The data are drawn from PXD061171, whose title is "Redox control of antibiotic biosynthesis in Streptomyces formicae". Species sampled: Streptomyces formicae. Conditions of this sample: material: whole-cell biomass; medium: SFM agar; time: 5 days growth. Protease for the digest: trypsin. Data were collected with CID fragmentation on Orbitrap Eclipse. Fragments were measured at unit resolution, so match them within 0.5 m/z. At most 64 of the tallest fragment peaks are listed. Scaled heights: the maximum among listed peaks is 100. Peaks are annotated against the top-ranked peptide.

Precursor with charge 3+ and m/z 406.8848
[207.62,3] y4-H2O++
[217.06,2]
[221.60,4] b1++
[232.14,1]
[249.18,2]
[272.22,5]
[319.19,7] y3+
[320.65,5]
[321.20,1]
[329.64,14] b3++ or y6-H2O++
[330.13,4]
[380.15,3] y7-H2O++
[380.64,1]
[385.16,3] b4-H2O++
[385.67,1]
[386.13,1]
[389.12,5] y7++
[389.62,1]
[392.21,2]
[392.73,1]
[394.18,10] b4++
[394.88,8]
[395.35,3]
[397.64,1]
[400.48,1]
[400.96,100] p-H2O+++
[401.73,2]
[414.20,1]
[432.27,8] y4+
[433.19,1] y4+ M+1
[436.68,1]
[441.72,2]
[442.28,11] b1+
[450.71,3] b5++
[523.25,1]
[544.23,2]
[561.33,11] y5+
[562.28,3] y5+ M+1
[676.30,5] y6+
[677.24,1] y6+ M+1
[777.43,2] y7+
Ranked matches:
#1 [TMTpro]-HTDELSGR 99%
Elemental formula: C44[13C]7H84N14[15N]2O18 | Monoisotopic mass: 1217.6325 Da | Mass error: +0.1 ppm | Share of listed intensity explained: 79% | Cleavages seen: 5 of 7 | Protein: Putative secreted protein (KY5_6592c, A0A291QIJ2) | Species: Streptomyces formicae | Precursor neutral mass: 1217.633 Da